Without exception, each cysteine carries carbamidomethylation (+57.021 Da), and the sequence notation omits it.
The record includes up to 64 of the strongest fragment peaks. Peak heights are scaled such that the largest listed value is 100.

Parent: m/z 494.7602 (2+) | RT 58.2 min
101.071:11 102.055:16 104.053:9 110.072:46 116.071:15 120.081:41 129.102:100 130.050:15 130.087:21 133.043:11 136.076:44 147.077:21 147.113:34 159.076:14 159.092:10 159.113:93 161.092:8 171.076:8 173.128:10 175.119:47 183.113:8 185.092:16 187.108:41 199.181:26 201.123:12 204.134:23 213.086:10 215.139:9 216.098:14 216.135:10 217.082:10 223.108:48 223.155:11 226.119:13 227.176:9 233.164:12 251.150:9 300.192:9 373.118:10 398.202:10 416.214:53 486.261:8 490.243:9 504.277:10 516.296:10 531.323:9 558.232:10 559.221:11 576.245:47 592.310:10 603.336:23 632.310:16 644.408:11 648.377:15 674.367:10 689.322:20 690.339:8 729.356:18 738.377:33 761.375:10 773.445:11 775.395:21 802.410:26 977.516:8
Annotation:
147.113 → y1 +K
204.134 → y2 +G
416.214 → y4 +PD
576.245 → y5 +C
689.322 → y6 +I
802.410 → y7 +L
187.108 → b2 +SV
300.192 → b3 +L
129.102 → y1-H2O
130.087 → y1-NH3
398.202 → y4-H2O
558.232 → y5-H2O
559.221 → y5-NH3
159.113 → a2
373.118 → CPD internal
133.043 → immonium C(cam)
Match: SVLICPDGK
Estimated confidence: 0.99
Chemical formula: C42H73N11O14S | Share of listed intensity explained: 40% | Protein: Isocitrate dehydrogenase [NADP] (DPMN_100112, A0A9D4R7W7) | Residues: 281-289 | Termini: one end was not made by the enzyme

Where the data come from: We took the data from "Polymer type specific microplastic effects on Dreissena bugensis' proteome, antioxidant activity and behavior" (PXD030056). Taxon: Dreissena rostriformis bugensis. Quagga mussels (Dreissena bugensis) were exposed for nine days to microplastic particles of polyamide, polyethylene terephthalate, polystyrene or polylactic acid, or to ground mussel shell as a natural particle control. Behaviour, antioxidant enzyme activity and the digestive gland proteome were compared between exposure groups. Proteolysis was carried out with trypsin. Measurements were performed with Q Exactive HF-X as the instrument.